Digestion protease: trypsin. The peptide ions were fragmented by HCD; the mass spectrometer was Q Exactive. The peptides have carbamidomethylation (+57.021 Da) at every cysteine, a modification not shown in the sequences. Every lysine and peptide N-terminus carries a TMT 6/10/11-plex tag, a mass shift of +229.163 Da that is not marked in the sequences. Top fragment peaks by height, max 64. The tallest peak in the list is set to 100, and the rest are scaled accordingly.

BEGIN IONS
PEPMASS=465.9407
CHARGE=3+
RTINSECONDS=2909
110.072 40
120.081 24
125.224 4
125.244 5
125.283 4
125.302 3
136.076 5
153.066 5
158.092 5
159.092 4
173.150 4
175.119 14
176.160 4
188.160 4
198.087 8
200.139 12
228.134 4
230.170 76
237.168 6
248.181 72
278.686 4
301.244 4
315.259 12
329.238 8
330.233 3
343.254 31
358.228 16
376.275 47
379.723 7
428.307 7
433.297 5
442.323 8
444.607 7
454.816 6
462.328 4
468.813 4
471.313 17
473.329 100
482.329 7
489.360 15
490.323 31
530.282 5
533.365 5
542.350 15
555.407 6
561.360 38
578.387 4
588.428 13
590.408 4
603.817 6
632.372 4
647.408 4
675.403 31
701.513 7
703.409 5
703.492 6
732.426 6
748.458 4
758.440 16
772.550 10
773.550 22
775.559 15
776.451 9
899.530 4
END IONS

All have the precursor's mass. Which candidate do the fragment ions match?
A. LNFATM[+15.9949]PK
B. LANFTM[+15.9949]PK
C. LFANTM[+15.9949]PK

Choice C, LFANTM[+15.9949]PK. Totals of matched b and y ions: 6 for A, 6 for B and 8 for C.

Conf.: 99%
Peak annotations: imm. F 120.08, tag ion 230.17, y2++ 237.17, a1 315.26, b1 343.25, y1 376.28, precursor-CH4SO+++ 444.61, a2 462.33, y2 473.33, b2 490.32, a3 533.37, b3 561.36, a4 647.41, b4 675.40, a5 748.46, b5-H2O 758.44, b5 776.45